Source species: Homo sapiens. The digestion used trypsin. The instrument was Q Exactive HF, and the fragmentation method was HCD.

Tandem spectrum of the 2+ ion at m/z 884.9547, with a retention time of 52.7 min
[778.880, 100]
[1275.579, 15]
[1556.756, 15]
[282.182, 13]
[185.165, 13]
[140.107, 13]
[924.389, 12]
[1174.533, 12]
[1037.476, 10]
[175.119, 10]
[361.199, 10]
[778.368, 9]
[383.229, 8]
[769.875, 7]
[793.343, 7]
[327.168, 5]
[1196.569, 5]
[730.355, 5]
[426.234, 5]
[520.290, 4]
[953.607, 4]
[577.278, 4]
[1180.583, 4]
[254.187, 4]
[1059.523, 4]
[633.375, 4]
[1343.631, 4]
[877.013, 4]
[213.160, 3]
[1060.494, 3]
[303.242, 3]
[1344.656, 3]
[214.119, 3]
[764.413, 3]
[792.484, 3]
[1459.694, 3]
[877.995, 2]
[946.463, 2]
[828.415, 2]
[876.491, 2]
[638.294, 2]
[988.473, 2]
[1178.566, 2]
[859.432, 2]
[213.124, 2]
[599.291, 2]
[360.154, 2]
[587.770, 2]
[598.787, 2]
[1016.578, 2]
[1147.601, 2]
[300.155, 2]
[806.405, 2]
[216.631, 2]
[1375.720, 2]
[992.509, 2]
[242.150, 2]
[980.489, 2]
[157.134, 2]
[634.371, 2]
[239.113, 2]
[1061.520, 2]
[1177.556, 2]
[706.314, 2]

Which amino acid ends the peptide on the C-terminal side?
Arginine (R).

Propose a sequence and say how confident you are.
1. LVPK[+56.0262]THLMSESEWR, probability 0.90

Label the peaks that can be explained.
175.119 = y1, 185.165 = a2, 213.160 = b2, 239.113 = int TH, 254.187 = int PK[+56.0262]-CO, 282.182 = int PK[+56.0262], 361.199 = y2, 383.229 = int PK[+56.0262]T, 520.290 = int PK[+56.0262]TH, 577.278 = y4, 587.770 = y9 2+, 633.375 = int PK[+56.0262]THL, 638.294 = y10 2+, 706.314 = y5, 730.355 = y11 2+, 764.413 = int PK[+56.0262]THLM, 769.875 = y12-H2O 2+, 778.880 = y12 2+, 793.343 = y6, 828.415 = y13 2+, 924.389 = y7, 1037.476 = y8, 1174.533 = y9, 1275.579 = y10, 1459.694 = y11, 1556.756 = y12

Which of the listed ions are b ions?
b2.

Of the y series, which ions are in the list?
y1, y2, y4, y5, y6, y7, y8, y9, y10, y11, y12 and y13.

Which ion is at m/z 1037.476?
The signal at m/z 1037.476 corresponds to y8, namely the last 8 residues (LMSESEWR), charge 1+.

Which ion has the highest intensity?
It is y12 2+ at m/z 778.880: the last 12 residues (PKTHLMSESEWR), charge 2+.